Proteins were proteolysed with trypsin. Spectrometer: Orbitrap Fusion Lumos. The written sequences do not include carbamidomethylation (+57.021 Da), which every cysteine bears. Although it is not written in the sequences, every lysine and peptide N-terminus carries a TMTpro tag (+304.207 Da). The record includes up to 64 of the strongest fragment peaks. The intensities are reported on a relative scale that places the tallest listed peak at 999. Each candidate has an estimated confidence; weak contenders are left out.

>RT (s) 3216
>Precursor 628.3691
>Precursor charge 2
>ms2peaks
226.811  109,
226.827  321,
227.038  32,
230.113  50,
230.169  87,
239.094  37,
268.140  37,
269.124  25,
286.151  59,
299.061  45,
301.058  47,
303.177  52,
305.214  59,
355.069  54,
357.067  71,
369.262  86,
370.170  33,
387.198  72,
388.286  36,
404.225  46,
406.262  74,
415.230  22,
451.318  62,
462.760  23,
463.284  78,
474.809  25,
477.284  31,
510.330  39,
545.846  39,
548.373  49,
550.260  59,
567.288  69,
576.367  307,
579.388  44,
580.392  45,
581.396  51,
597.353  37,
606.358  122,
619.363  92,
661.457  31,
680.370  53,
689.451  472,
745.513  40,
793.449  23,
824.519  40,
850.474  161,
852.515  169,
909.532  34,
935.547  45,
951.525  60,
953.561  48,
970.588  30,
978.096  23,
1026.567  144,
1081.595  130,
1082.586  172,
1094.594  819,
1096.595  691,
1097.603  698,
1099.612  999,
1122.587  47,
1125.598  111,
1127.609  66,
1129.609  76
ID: TGLLYTQR
Estimated confidence: very high
Mods: only the fixed ones; Chemical formula: C50[13C]7H95N13[15N]2O16; Mass error: -1.6 ppm; Explained intensity: 26%; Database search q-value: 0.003; Stretches of unproven order: Q7-R8
Interpreted peaks:
mz,ion
303.177,y2
404.225,y3
567.288,y4
680.370,y5
793.449,y6
850.474,y7
406.262,b1
463.284,b2
576.367,b3
689.451,b4
852.515,b5
953.561,b6
286.151,y2-NH3
387.198,y3-NH3
550.260,y4-NH3
935.547,b6-H2O
548.373,a3
661.457,a4
824.519,a5
619.363,precursor-H2O(2+)
305.214,whole tag